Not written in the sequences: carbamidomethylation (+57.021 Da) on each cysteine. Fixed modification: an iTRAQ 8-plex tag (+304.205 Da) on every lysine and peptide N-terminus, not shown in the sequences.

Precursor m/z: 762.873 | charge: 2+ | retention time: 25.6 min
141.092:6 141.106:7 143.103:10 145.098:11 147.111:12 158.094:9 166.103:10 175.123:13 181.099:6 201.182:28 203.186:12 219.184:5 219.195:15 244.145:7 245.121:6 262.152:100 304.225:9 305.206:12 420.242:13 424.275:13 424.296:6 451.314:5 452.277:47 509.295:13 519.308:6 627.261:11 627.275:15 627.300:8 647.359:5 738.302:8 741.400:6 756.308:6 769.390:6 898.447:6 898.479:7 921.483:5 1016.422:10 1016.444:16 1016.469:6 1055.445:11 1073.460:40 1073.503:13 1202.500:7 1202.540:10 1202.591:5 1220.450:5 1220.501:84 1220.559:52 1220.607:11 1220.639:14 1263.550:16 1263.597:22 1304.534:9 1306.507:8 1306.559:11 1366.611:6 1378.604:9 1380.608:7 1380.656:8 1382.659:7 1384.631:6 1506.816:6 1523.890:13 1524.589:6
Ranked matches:
#1 FGPYESYDSR 0.90
Modifications: only the fixed ones
Calculated monoisotopic mass: 1523.7199 Da
Matched intensity: 35%
Bond coverage: 5 of 9
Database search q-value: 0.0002
Protein's organism: Felis catus
Neutral mass: 1523.731 Da
Order not fixed by the main ion series: P3-Y4, S6-D8, S9-R10
Fragment annotation: 262.152 y2, 627.275 y5, 756.308 y6, 1016.422 y8, 1073.460 y9, 452.277 b1, 509.295 b2, 898.447 b5, 1263.597 b8, 158.094 y1-NH3, 244.145 y2-H2O, 245.121 y2-NH3, 738.302 y6-H2O, 1055.445 y9-H2O, 424.275 a1

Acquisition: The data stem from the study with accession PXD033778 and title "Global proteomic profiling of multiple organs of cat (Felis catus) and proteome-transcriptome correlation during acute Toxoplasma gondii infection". In terms of species, the sample is from Felis catus. The protein sample was treated with trypsin for digestion. Analysis was carried out on TripleTOF 5600.